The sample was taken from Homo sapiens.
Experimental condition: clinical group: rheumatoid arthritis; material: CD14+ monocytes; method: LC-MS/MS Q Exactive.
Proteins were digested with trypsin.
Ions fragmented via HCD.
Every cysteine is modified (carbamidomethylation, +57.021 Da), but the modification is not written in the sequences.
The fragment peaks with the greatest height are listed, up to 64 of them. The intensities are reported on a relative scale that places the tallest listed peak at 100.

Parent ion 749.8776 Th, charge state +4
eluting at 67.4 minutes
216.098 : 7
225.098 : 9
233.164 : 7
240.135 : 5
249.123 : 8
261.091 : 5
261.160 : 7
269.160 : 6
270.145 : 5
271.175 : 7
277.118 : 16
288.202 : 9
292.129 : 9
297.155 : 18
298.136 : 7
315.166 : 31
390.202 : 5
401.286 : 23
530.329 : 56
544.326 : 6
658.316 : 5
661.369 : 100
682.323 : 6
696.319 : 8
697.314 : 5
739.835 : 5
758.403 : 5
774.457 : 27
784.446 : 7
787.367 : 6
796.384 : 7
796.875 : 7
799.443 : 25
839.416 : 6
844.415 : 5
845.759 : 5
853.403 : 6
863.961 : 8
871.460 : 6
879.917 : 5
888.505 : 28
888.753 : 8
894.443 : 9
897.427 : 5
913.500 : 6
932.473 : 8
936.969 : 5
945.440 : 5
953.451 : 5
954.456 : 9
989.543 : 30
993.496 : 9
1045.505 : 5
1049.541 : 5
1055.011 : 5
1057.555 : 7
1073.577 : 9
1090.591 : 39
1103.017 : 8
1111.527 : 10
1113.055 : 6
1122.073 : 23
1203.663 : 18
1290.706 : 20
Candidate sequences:
1. NSLFEYQKNNKDSHSLTTNIMEILR via the M+1 peak (prob. 0.90)
Formula: C129H207N37O43S
Theoretical neutral mass: 2994.4869 Da
Matched intensity: 72%
Bonds covered: 13 of 24
Protein's organism: Homo sapiens
Order not shown by the fragments: N1-L3, F4-Q7, N9-H14, L24-R25
Peak labels: internal-TN = 216.10, internal-SH = 225.10, internal-LF-CO = 233.16, internal-FE-CO = 249.12, internal-ME = 261.09, internal-LF = 261.16, y2-NH3 = 271.18, internal-FE = 277.12, y2 = 288.20, internal-YQ = 292.13, b3-H2O = 297.16, b3-NH3 = 298.14, b3 = 315.17, internal-LFE = 390.20, y3 = 401.29, y4 = 530.33, y5 = 661.37, y6 = 774.46, b14++ = 853.40, y7-NH3 = 871.46, y7 = 888.51, y22+++ = 894.44, b16++ = 953.45, y8 = 989.54, y17++ = 993.50, b18-H2O++ = 1045.51, y18++ = 1057.56, y9-NH3 = 1073.58, y9 = 1090.59, b19-NH3++ = 1103.02, b19++ = 1111.53, y19-NH3++ = 1113.06, y10 = 1203.66, y11 = 1290.71